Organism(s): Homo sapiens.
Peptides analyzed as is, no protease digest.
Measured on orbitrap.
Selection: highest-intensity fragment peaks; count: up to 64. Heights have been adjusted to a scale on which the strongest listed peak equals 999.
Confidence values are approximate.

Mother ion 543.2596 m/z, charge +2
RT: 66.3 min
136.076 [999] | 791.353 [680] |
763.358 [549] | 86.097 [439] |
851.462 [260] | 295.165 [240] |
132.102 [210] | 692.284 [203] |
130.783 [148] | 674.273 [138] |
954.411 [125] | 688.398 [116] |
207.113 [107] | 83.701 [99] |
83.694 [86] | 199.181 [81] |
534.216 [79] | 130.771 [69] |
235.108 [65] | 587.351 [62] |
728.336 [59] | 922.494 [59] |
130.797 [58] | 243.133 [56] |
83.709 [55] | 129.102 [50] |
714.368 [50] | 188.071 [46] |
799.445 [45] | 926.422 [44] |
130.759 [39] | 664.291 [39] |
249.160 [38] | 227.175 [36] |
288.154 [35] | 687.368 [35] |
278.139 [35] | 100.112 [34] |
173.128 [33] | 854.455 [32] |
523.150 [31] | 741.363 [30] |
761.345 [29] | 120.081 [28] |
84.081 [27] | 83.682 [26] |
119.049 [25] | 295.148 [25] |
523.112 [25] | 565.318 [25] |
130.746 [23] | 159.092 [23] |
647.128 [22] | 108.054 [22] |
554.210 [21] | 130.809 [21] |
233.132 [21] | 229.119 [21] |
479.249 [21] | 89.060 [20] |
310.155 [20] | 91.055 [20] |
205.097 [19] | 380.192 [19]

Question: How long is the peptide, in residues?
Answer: 9 residues in total.

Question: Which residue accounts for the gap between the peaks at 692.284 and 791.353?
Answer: The residue matching the gap of 99.069 is valine (V), residue mass 99.068.

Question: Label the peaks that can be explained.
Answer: {"136.076": "imm Y", "791.353": "b7", "763.358": "a7", "86.097": "imm L/I", "295.165": "y2", "132.102": "y1", "692.284": "b6", "674.273": "b6-H2O", "954.411": "b8", "534.216": "b4", "926.422": "a8", "664.291": "a6"}

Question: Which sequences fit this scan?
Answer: RMMDASVYL 0.99